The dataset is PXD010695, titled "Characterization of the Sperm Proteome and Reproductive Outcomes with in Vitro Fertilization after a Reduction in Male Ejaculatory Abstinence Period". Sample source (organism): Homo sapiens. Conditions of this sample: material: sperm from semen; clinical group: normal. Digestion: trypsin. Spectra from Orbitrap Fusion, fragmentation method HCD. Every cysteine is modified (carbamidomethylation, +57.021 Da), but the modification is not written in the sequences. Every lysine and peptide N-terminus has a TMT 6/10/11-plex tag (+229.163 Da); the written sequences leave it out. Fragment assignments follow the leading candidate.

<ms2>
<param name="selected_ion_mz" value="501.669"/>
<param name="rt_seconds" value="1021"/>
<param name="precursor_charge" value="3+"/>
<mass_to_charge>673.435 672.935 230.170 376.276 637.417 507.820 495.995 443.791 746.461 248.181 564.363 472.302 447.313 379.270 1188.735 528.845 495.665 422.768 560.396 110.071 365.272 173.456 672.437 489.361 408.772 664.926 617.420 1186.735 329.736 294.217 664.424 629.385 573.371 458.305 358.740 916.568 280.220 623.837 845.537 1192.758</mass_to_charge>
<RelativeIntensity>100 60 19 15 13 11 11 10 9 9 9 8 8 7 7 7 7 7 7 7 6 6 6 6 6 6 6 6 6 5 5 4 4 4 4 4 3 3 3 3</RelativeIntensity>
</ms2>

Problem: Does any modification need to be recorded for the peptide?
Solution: The answer is no.

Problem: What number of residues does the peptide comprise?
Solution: It contains 8 residues.

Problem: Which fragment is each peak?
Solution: 230.170 -> tag ion | 376.276 -> y1 | 495.995 -> precursor-NH3 3+ | 564.363 -> b7 2+ | 472.302 -> b5 2+ | 447.313 -> y2 | 528.845 -> b6 2+ | 495.665 -> precursor-H2O 3+ | 422.768 -> b4 2+ | 560.396 -> y3 | 294.217 -> b1 2+ | 358.740 -> b2 2+ | 916.568 -> y7

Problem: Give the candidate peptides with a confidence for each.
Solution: KEGAVLAK [95%]

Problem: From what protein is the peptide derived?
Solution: Sulfhydryl oxidase 1 (QSOX1, O00391), residues 379 to 386.